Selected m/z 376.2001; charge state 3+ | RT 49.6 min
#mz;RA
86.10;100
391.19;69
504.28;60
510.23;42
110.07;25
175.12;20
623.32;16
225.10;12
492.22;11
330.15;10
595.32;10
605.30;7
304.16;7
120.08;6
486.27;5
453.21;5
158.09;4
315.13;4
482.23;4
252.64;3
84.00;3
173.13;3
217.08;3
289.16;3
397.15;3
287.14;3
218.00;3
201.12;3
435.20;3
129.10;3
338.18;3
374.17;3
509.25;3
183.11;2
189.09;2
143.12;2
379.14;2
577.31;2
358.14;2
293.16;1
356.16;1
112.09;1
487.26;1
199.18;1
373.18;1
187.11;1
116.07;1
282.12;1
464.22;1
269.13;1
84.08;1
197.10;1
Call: HSIDGILSER - high, 99%
Mods: none; Elemental formula: C47H79N15O17; Share of listed intensity explained: 88%; Bond coverage: 8 of 9; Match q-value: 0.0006; Protein match: Paired box protein Pax-3 (PAX3, P23760); Taxon: Homo sapiens; Residues whose order the peaks leave open: H1-S2
Assignments: [(86.10, "L/I immonium"), (110.07, "H immonium"), (112.09, "R-NH3 immonium"), (158.09, "y1-NH3"), (173.13, "SI-CO internal"), (175.12, "y1"), (183.11, "SI-H2O internal"), (189.09, "SE-CO internal"), (197.10, "a2"), (201.12, "SI internal"), (217.08, "SE internal"), (225.10, "b2"), (252.64, "y4 2+"), (287.14, "y2-NH3"), (304.16, "y2"), (338.18, "b3"), (374.17, "y3-NH3"), (391.19, "y3"), (435.20, "b4-H2O"), (453.21, "b4"), (482.23, "a5"), (486.27, "y4-H2O"), (487.26, "y4-NH3"), (492.22, "b5-H2O"), (504.28, "y4"), (510.23, "b5"), (595.32, "a6"), (605.30, "b6-H2O"), (623.32, "b6")]

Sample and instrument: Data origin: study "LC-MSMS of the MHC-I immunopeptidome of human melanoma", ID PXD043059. Taxonomy: Homo sapiens. Experimental condition: extract: MHC class I immunoprecipitated peptides. The peptides were not produced by a protease digestion step. Mass spectrometer used: orbitrap.